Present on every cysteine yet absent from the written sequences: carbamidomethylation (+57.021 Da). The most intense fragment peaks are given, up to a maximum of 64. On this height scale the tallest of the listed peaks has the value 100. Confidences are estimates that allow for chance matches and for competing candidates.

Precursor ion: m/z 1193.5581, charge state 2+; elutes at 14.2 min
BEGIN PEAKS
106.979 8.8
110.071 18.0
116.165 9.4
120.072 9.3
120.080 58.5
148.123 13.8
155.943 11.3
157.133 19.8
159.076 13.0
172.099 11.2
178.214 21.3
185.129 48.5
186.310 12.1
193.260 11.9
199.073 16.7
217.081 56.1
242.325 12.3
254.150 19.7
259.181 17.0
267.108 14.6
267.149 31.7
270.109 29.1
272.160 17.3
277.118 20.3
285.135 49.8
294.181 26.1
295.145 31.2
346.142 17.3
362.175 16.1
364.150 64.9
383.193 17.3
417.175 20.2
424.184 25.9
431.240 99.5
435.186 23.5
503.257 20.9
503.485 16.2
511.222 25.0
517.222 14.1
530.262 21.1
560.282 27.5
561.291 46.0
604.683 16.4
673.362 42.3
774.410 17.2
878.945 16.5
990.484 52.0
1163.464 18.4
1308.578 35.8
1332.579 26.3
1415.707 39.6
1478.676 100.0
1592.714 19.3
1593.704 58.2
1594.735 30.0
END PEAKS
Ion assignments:
110.071,imm. H
120.080,imm. F
157.133,a2
185.129,b2
254.150,b3-H2O
272.160,b3
294.181,y2
346.142,internal SEF-H2O
364.150,internal SEF
383.193,b4-H2O
424.184,internal EFF
431.240,y3
435.186,internal ASEF
511.222,internal SEFF
530.262,b5-H2O
560.282,y4
673.362,y5
774.410,y6
990.484,y8
1592.714,y14
Interpretation: LASEFFVDGLDSDESTLEHFK
ID confidence: high, 90%
PTMs: none; Chemical formula: C107H156N24O38; Theoretical neutral mass: 2385.1012 Da; Mass error: +0.2 ppm; Bond coverage: 9 of 20; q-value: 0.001

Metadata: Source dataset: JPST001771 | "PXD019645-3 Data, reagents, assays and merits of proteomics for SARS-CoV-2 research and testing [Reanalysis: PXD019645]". Recorded for this sample: material: cells. Protease: trypsin. The data come from Orbitrap Fusion Lumos.